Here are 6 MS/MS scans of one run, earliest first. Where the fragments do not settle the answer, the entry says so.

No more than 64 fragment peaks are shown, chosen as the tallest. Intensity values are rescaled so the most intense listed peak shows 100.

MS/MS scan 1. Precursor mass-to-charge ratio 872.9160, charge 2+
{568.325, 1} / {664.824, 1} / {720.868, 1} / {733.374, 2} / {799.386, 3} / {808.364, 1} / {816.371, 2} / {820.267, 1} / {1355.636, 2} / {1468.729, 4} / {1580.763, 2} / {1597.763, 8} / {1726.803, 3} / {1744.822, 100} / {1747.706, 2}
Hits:
* IPLNESQDDKSQIEE	90%
Modifications: none
Assignments: 733.374 is y6; 816.371 is y14 2+; 1355.636 is b12; 1468.729 is b13; 1597.763 is b14; 799.386 is b14 2+; 1744.822 is precursor

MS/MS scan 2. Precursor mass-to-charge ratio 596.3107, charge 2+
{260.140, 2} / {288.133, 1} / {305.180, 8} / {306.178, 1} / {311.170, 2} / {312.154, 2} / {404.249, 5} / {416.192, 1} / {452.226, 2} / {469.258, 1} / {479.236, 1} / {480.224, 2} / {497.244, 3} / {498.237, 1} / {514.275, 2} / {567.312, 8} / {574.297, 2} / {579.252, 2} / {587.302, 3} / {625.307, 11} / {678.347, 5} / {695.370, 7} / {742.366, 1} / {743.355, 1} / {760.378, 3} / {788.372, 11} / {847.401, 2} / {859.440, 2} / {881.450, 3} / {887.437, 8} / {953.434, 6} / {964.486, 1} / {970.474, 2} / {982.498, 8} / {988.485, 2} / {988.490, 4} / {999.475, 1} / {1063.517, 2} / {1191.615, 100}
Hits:
* QVT(-h2o)WQYVTGK	50%
Assignments: 305.180 is y3; 404.249 is y4; 567.312 is y5; 695.370 is y6; 881.450 is y7; 964.486 is y8; 311.170 is b3; 497.244 is b4; 625.307 is b5; 788.372 is b6; 887.437 is b7; 988.490 is b8; 678.347 is y6-NH3; 479.236 is b4-H2O; 480.224 is b4-NH3; 970.474 is b8-H2O; 760.378 is a6; 859.440 is a7; 587.302 is precursor-H2O 2+; 1191.615 is precursor

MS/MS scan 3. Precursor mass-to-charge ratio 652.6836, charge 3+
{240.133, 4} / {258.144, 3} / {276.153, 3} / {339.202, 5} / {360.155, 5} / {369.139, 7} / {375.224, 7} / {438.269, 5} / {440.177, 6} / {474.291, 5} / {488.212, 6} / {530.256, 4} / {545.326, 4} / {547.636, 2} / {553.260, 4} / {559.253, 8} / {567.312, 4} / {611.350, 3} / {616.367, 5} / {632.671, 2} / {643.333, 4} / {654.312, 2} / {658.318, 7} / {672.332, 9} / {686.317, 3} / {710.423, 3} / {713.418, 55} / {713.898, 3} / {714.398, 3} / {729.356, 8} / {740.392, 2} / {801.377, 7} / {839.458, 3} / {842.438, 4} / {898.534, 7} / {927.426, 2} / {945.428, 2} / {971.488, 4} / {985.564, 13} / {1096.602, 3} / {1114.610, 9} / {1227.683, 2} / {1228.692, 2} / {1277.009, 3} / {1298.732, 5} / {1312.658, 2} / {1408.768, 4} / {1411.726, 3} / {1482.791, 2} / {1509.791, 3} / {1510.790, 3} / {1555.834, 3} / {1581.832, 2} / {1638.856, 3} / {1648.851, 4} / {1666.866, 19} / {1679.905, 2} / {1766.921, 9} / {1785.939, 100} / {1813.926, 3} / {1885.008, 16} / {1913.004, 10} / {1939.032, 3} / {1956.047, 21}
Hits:
* AVFT(-h2o)EQALESGKPAAVVEK	80%
* AVFTE(-h2o)QALESGKPAAVVEK	10%
Assignments (best match): 276.153 is y2; 375.224 is y3; 474.291 is y4; 545.326 is y5; 616.367 is y6; 713.418 is y7; 898.534 is y9; 985.564 is y10; 1114.610 is y11; 1227.683 is y12; 1298.732 is y13; 713.898 is y14 2+; 1555.834 is y15; 1638.856 is y16; 1785.939 is y17; 1885.008 is y18; 530.256 is b5; 658.318 is b6; 729.356 is b7; 842.438 is b8; 971.488 is b9; 1411.726 is b14; 1581.832 is b16; 258.144 is y2-H2O; 1096.602 is y11-H2O; 1408.768 is y14-H2O; 1956.047 is precursor; 240.133 is internal-PAA; 339.202 is internal-PAAV; 360.155 is internal-FT(-h2o)E; 438.269 is internal-PAAVV; 488.212 is internal-FT(-h2o)EQ; 567.312 is internal-PAAVVE; 714.398 is y14 2+ M+1; 1228.692 is y12 M+1

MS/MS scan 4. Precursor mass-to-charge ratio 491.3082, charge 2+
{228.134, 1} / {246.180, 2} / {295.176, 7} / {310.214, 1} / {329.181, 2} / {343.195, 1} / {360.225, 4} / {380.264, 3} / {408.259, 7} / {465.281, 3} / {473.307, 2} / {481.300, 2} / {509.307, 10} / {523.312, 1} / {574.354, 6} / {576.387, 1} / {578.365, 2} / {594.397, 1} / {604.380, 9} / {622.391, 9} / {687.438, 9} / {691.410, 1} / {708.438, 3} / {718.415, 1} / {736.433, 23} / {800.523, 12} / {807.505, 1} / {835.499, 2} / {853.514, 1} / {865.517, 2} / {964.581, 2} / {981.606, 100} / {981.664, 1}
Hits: no peptide assigned

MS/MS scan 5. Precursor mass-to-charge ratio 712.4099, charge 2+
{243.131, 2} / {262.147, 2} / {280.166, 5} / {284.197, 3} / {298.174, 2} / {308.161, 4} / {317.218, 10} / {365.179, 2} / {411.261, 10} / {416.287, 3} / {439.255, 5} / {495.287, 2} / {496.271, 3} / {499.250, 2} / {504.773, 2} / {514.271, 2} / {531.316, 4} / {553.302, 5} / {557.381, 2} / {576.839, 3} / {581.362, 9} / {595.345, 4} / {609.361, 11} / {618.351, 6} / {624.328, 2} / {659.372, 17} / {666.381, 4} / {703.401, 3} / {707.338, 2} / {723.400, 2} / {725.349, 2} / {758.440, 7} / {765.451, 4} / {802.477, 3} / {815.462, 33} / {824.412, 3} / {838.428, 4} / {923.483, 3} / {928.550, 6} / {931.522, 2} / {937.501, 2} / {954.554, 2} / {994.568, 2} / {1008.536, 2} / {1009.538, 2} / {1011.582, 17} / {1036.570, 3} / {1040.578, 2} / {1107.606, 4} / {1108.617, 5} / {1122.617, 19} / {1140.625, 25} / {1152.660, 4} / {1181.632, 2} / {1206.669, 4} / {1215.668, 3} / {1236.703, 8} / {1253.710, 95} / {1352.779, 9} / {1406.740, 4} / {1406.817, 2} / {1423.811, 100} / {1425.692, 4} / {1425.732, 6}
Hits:
* AVLET(-h2o)LGVQDVVAK	90%
Modifications: dehydration on T5
Assignments: 317.218 is y3; 416.287 is y4; 531.316 is y5; 659.372 is y6; 758.440 is y7; 815.462 is y8; 928.550 is y9; 1011.582 is y10; 1140.625 is y11; 1253.710 is y12; 1352.779 is y13; 284.197 is b3; 496.271 is b5; 609.361 is b6; 666.381 is b7; 765.451 is b8; 1008.536 is b10; 1107.606 is b11; 1206.669 is b12; 1122.617 is y11-H2O; 618.351 is y12-H2O 2+; 581.362 is a6; 703.401 is precursor-H2O 2+; 1423.811 is precursor; 439.255 is internal-LET(-h2o)L; 1009.538 is b10 M+1; 1108.617 is b11 M+1

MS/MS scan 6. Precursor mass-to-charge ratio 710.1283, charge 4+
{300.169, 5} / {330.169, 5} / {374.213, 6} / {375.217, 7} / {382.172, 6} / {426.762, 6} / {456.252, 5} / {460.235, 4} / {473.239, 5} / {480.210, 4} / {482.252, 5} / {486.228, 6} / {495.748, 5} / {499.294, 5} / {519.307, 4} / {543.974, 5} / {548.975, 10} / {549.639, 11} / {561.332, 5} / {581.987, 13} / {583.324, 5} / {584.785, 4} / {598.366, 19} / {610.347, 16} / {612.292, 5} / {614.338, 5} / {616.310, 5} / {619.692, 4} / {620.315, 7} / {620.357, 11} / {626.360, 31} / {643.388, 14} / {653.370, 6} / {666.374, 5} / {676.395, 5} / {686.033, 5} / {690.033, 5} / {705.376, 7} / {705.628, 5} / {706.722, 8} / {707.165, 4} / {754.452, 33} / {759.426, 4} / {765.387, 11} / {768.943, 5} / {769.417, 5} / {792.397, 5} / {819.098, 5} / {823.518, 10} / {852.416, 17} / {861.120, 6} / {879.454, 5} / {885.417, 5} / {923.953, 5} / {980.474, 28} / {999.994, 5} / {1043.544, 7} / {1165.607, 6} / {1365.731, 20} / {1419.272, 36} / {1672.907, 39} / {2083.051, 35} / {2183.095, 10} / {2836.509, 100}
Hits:
* RGLEAVKPGATLGDIGHAIQSYVEAQR via the M+1 peak	90%
Modifications: none
Assignments: 374.213 is y3; 765.387 is y6; 852.416 is y7; 980.474 is y8; 2083.051 is y20; 456.252 is b4; 626.360 is b6; 754.452 is b7; 1365.731 is b14; 1672.907 is b17; 581.987 is b18 3+; 486.228 is y4-NH3; 759.426 is b16-H2O 2+; 598.366 is a6; 705.376 is precursor-H2O 4+; 705.628 is precursor-NH3 4+; 2836.509 is precursor

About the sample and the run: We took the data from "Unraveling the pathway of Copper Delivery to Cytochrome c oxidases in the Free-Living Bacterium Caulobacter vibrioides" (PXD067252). The sample was taken from Caulobacter vibrioides NA1000. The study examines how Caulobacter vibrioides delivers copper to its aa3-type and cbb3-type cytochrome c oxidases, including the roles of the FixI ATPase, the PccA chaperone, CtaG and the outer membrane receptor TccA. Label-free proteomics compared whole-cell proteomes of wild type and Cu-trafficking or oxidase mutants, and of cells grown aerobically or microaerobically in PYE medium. For digestion, trypsin was used. Recorded on timsTOF Pro.